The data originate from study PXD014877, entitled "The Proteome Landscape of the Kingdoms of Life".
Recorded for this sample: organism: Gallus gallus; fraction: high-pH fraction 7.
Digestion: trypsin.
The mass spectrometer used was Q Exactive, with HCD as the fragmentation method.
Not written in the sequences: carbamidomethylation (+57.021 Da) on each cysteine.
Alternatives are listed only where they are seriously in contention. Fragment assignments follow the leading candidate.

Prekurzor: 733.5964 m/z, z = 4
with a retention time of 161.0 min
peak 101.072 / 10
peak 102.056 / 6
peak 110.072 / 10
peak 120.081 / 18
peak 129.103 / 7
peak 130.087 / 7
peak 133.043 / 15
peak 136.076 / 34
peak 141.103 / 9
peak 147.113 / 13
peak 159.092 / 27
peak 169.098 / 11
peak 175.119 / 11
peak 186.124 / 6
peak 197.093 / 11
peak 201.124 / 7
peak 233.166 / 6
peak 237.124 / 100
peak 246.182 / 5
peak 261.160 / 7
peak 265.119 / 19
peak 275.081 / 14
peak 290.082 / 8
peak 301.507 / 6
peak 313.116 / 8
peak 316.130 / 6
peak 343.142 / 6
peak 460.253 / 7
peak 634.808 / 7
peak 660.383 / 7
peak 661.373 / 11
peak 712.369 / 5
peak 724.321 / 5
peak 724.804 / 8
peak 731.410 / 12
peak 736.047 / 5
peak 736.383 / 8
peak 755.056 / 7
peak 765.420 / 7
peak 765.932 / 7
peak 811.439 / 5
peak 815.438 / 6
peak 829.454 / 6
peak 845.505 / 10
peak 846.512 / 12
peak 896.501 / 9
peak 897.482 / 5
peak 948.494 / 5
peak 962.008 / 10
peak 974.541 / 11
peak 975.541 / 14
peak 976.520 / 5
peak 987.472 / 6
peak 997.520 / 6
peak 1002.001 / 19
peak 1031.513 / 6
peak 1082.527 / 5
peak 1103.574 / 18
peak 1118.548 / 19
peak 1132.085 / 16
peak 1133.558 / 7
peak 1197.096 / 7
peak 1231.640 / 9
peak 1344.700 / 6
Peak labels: y1 +K at 147.113, y2 +V at 246.182, y7 at 829.454, y9 +SD at 1031.513, y10 +S at 1118.548, y11 +I at 1231.640, y12 +L at 1344.700, y20(2+) at 1103.574, y20(3+) at 736.047, b2 +TY at 265.119, y1-H2O at 129.103, y1-NH3 at 130.087, y7-H2O at 811.439, a2 at 237.124, imm. E at 102.056, imm. H at 110.072, imm. F at 120.081, imm. C(cam) at 133.043, imm. Y at 136.076, y20(3+) iso1 at 736.383
Candidate: TYDGCEGPDAMYVKLISSDGHEFIVK
Probability correct: 90%
Other contenders: none
Molecular formula: C129H195N31O43S2
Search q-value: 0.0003
Organism: Rattus norvegicus